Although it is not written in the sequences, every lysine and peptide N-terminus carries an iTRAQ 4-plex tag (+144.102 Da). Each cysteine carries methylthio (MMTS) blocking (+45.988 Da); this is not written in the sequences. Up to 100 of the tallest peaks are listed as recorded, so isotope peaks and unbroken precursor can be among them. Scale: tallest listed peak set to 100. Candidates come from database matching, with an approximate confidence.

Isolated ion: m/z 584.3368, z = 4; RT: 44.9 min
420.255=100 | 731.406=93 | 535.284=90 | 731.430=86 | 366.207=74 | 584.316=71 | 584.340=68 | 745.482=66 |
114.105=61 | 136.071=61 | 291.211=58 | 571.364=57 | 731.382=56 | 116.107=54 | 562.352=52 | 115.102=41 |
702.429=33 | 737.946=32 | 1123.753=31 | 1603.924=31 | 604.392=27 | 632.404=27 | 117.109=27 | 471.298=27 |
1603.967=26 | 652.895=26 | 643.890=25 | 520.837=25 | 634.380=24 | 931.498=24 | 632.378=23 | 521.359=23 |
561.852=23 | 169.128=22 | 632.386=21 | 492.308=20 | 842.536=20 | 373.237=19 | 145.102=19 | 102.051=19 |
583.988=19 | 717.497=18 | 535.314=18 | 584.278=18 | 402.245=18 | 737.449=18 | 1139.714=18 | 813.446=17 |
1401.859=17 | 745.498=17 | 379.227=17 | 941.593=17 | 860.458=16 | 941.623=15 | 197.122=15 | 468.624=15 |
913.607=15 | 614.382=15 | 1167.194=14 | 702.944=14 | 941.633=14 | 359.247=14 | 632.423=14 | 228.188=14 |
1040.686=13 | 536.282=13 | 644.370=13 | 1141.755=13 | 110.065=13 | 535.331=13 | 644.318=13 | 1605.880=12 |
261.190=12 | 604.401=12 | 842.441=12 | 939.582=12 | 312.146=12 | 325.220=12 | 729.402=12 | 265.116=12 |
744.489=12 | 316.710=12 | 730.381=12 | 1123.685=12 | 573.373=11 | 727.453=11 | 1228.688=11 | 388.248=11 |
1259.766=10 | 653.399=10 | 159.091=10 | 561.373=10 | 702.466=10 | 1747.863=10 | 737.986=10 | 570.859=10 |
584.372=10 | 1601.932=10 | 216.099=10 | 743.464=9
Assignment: KSQLPVVTYVAEPVDEK
Confidence: 0.99
Elemental formula: C98[13C]9H176N23[15N]3O31; Calculated mass: 2333.3208 Da; Precursor error: -1.2 ppm; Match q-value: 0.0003
Peaks accounted for:
- y1, 291.211
- y2, 420.255
- y3, 535.284
- y5, 731.406
- y5^2, 366.207
- y6, 860.458
- y7, 931.498
- b3, 632.404
- b4, 745.482
- b5, 842.536
- b6, 941.593
- b6^2, 471.298
- b7, 1040.686
- b7^2, 520.837
- b8^2, 571.364
- b9^2, 652.895
- b10^2, 702.429
- b11^2, 737.946
- b12, 1603.924
- y2-18, 402.245
- y6-18, 842.441
- b3-18, 614.382
- b8-18^2, 562.352
- b9-18^2, 643.890
- b9-17^2, 644.370
- a3, 604.401
- a6, 913.607
- precursor^4, 584.340
- internal SQ, 216.099
- reporter, 114.105
- reporter, 115.102
- reporter, 116.107
- reporter, 117.109
- y3 13C, 536.282
- b9^2 13C, 653.399

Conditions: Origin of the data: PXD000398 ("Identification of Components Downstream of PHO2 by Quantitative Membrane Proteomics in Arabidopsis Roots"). Origin (species): Arabidopsis thaliana. The study searched for proteins downstream of the ubiquitin-conjugating enzyme PHO2 in Arabidopsis roots. It used iTRAQ-labelled quantitative membrane proteomics, comparing wild type and the pho2 mutant under two phosphate growth conditions, with SCX-fractionated replicate sets. Sample conditions: material: root; fraction: SCX fraction 48. Digestion was done with trypsin. The instrument was TripleTOF 5600.